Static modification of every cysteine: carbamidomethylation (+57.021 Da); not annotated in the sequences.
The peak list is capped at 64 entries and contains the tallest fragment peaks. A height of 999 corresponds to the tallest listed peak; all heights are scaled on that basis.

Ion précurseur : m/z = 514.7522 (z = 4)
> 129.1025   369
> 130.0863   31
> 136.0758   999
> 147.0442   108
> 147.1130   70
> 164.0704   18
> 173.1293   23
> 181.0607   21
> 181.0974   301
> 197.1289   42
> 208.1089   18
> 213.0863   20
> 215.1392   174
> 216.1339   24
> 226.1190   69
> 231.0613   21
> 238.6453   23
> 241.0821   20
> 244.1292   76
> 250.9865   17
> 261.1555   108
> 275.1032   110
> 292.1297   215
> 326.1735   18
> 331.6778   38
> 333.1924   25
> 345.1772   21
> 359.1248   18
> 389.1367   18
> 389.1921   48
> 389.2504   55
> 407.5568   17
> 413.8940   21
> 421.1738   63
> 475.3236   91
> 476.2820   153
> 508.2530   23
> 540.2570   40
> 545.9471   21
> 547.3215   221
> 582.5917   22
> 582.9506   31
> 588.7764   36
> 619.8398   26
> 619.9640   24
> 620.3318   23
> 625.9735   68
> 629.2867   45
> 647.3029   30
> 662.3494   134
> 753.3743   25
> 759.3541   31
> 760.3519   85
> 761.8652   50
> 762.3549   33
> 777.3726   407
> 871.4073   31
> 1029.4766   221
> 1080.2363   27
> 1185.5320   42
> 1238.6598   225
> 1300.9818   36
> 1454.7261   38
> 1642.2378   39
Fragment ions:
y1 147.1130
y2 261.1555
y3 389.2504
y4 476.2820
y4++ 238.6453
y5 547.3215
y6 662.3494
y6++ 331.6778
y7 777.3726
y7++ 389.1921
y14++ 761.8652
y14+++ 508.2530
y15+++ 545.9471
b2 292.1297
b3 421.1738
b9++ 540.2570
y1-H2O 129.1025
y1-NH3 130.0863
y2-NH3 244.1292
y7-H2O 759.3541
y7-NH3 760.3519
b2-NH3 275.1032
internal IT-H2O 197.1289
internal IT 215.1392
internal KS 216.1339
internal DD 231.0613
internal TDK 345.1772
imm Y 136.0758
Assignment: YQEITDKSNTVDDASKNK (99%)
Formula: C85H138N24O35
Calculated monoisotopic mass: 2054.9756 Da
Precursor error: +2.0 ppm
Matched intensity: 66%
Cleavages seen: 11 of 17
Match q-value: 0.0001
Protein match: Signal peptide peptidase (PF3D7_1457000, Q8IKQ9)
Position in protein: 370-387
Protein's organism: Plasmodium falciparum
Precursor neutral mass: 2054.980 Da

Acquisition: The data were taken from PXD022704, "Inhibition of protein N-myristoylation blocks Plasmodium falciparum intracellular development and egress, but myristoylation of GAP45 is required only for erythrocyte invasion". Taxon: Plasmodium falciparum 3D7. Conditions of this sample: strain: 3D7; material: schizont-stage parasites (saponin-lysed infected erythrocytes); treatment: vehicle (DMSO); time: 11 hours labelling, 34 to 45 hours post-invasion; medium: RPMI 1640 with Albumax II; extract: YnMyr-labelled proteins, neutravidin enriched. Digestion protease: trypsin. Tandem mass spectra were obtained on Q Exactive.